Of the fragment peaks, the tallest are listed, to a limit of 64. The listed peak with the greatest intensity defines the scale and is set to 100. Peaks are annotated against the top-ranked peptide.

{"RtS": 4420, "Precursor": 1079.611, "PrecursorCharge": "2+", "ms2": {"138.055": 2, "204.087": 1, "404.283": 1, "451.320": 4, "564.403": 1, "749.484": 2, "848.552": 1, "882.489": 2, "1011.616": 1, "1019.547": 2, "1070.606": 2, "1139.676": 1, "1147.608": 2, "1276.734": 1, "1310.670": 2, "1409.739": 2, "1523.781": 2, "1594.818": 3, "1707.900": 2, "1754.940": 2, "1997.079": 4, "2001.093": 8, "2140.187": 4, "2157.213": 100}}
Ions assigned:
b1 404.283
y1 451.320
y2 564.403
y4 749.484
y5 848.552
b5 882.489
y6 1011.616
b6 1019.547
p-18^2 1070.606
y7 1139.676
b7 1147.608
y8 1276.734
b8 1310.670
b9 1409.739
b10 1523.781
b11 1594.818
b12 1707.900
y12 1754.940
Potential peptides:
1. (tmtpro)-VTTFEHQYVNAIK(tmtpro) | very high
Chemical formula: C87[13C]14H158N20[15N]4O27 | Explained intensity: 21% | Backbone bonds with an ion: 9 of 12 | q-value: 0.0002 | Taxon: Rattus norvegicus | Measured neutral mass: 2157.207 Da

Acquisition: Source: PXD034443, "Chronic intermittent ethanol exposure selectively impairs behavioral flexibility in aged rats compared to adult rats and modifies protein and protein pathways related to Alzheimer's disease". The sample analysed here came from Rattus norvegicus. Sample details: material: hippocampus; time: young adult (8 weeks old at start); tmt mix: ethanol gavage and water gavage rats; fraction: 8. The digesting enzyme was trypsin. Measurements were performed with Q Exactive HF as the instrument.